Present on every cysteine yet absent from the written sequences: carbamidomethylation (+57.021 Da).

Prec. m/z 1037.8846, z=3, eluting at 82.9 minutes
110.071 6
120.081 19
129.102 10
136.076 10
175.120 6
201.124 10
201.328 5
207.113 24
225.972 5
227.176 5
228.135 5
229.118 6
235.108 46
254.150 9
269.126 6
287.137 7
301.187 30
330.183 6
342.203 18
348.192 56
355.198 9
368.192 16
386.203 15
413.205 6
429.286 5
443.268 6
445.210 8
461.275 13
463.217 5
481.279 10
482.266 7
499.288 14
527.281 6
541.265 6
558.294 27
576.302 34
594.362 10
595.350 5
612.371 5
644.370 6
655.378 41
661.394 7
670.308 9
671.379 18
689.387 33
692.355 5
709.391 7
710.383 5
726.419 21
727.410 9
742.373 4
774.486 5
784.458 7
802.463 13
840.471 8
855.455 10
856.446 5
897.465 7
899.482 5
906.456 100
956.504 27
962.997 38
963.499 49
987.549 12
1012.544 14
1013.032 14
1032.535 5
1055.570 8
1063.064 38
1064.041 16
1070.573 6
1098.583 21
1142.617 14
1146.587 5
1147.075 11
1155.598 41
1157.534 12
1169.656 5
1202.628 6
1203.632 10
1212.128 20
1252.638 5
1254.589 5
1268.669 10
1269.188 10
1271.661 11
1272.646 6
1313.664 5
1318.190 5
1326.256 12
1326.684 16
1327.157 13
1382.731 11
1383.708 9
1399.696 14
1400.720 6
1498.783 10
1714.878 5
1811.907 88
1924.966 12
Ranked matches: {"SFLLDLLNATVIPSEVQESVTEAPEKPGK": "very high, 99%"}
Chemical formula: C139H227N33O47 | Monoisotopic mass: 3110.6387 Da | Matched intensity: 78% | Backbone bonds with an ion: 23 of 28 | Species: Scophthalmus maximus | Residues the ladder does not order: S1-F2, S14-E15, P24-E25, P27-K29
Identified fragments: 120.081 [Imm-F], 129.102 [y1-18], 201.124 [int. TV], 207.113 [a2], 227.176 [int. LL], 228.135 [int. LN], 229.118 [int. LD], 235.108 [b2], 269.126 [int. NAT-18], 287.137 [int. NAT], 301.187 [y3], 330.183 [b3-18], 342.203 [int. LLD], 348.192 [b3], 355.198 [y7-17^2+], 386.203 [int. NATV], 413.205 [int. PSEV], 429.286 [y4], 443.268 [b4-18], 461.275 [b4], 541.265 [int. PSEVQ], 558.294 [b5-18], 576.302 [b5], 655.378 [y6], 661.394 [a6], 670.308 [int. PSEVQE], 671.379 [b6-18], 689.387 [b6], 709.391 [y7-17], 726.419 [y7], 784.458 [b7-18], 802.463 [b7], 855.455 [y8], 897.465 [y17-18^2+], 899.482 [b8-17], 906.456 [y17^2+], 956.504 [y9], 962.997 [y18^2+], 963.499 [y18^2+ 13C], 987.549 [b9], 1012.544 [y19^2+], 1055.570 [y10], 1063.064 [y20^2+], 1070.573 [b10-18], 1098.583 [y21^2+], 1142.617 [y11], 1146.587 [y22-18^2+], 1147.075 [y22-17^2+], 1155.598 [y22^2+], 1169.656 [b11-18], 1203.632 [y23-17^2+], 1212.128 [y23^2+], 1268.669 [y24^2+], 1271.661 [y12], 1382.731 [y26^2+], 1399.696 [y13], 1498.783 [y14], 1714.878 [y16], 1811.907 [y17], 1924.966 [y18]

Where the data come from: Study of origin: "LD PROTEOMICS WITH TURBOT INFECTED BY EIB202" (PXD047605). Sample organism: Scophthalmus maximus. Recorded for this sample: material: liver lipid droplets; time: 48 hours post-injection; treatment: PBS injection (control). Protein cleavage by trypsin. How were the spectra acquired? On Q Exactive HF, using HCD.